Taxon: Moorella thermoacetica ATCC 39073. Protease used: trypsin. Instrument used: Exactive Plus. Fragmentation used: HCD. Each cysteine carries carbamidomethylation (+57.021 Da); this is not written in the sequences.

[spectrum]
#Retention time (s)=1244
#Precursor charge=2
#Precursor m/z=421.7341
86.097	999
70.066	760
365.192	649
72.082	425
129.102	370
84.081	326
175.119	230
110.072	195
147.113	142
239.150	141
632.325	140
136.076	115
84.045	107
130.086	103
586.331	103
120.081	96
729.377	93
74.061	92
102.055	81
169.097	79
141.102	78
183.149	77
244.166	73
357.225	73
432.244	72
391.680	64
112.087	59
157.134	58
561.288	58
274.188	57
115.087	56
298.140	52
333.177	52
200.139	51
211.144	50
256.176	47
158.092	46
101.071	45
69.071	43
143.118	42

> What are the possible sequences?
LPAEVGEK, probability 99%

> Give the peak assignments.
{"y1+": 147.113, "y3+": 333.177, "y4+": 432.244, "y5+": 561.288, "y6+": 632.325, "y7+": 729.377, "y7++": 365.192, "b2+": 211.144, "y1-H2O+": 129.102, "y1-NH3+": 130.086, "a2+": 183.149, "internal PA-CO": 141.102, "internal PA": 169.097, "internal PAE": 298.140, "imm(P)": 70.066, "imm(V)": 72.082, "imm(E-H2O)": 84.045, "imm(K-NH3)": 84.081, "imm(L/I)": 86.097, "imm(E)": 102.055}